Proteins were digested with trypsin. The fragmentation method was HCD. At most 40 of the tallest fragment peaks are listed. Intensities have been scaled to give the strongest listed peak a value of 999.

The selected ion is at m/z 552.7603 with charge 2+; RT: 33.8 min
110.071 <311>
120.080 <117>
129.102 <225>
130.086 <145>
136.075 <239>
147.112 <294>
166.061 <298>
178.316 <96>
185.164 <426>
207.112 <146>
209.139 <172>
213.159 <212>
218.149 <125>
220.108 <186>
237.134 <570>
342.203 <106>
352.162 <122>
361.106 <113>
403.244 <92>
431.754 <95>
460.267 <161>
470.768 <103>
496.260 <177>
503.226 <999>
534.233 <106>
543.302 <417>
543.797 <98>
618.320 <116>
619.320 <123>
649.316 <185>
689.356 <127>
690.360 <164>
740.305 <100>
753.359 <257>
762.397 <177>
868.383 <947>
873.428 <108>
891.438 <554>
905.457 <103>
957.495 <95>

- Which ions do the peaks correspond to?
  503.226 y9++; 868.383 y8; 237.134 b2; 110.071 H immonium; 147.112 y1; 753.359 y7; 129.102 y1-H2O; 496.260 y4; 209.139 a2; 130.086 y1-NH3; 218.149 y2; 352.162 b3; 120.080 F immonium; 740.305 b7

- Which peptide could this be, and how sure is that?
  VHDAADMFAK (confidence 0.99)
Probably mixed in: VIELAEQSSK, 2+, precursor 552.30. Ions: 213.159 b2; 342.203 b3; 649.316 y6; 762.397 y7; 891.438 y8